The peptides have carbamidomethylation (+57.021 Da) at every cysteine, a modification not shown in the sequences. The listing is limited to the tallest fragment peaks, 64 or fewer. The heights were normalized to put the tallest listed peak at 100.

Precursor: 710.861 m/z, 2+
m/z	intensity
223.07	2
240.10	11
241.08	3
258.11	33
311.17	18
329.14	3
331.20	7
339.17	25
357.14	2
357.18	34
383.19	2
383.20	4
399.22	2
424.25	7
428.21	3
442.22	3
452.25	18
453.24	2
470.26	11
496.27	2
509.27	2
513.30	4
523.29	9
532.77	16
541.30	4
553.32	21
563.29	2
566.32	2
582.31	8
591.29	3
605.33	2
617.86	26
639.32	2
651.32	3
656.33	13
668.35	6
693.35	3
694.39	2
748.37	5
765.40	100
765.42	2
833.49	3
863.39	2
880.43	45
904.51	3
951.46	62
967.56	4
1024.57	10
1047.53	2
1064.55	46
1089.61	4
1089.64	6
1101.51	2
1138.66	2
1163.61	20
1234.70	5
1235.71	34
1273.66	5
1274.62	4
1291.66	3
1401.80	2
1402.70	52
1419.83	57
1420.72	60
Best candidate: EQVLADPDQLHR
Confidence in the match: 99%
Alternative assignments: -
Modifications: none
Bonds covered: 8 of 11
Protein: histidine kinase (cenK, A0A0H3C509)
Neutral mass: 1419.707 Da
Order taken from the database: Q9-R12
Matched peaks:
  765.40 y(6)
  951.46 y(8)
  1420.72 precursor
  1064.55 y(9)
  880.43 y(7)
  357.18 b(3)
  258.11 b(2)
  339.17 b(3)-H2O
  553.32 y(4)
  1163.61 y(10)
  452.25 b(4)-H2O
  532.77 y(9)++
  656.33 b(6)
  240.10 b(2)-H2O
  470.26 b(4)
  523.29 b(5)-H2O
  582.31 y(10)++
  668.35 y(5)
  748.37 y(6)-NH3
  1273.66 y(11)-H2O
  541.30 b(5)
  383.20 y(6)++
  513.30 a(5)
  241.08 b(2)-NH3
  1291.66 y(11)
  591.29 int PDQLH
  651.32 y(5)-NH3
  863.39 y(7)-NH3
  399.22 int VLAD
  1047.53 y(9)-NH3
  453.24 b(4)-NH3
Likely co-fragmented peptide: GKPLGPIQQVAPSK/2 at m/z 710.42, with y(3) 331.20, y(9) 967.56, y(10) 1024.57, b(11) 1089.64

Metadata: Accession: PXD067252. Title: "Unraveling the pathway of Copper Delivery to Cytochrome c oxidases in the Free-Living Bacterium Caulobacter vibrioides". The sample analysed here came from Caulobacter vibrioides NA1000. Sample details: strain: NA1000; material: whole cells. Peptides were produced with trypsin as the protease. What were the spectra measured on? timsTOF Pro.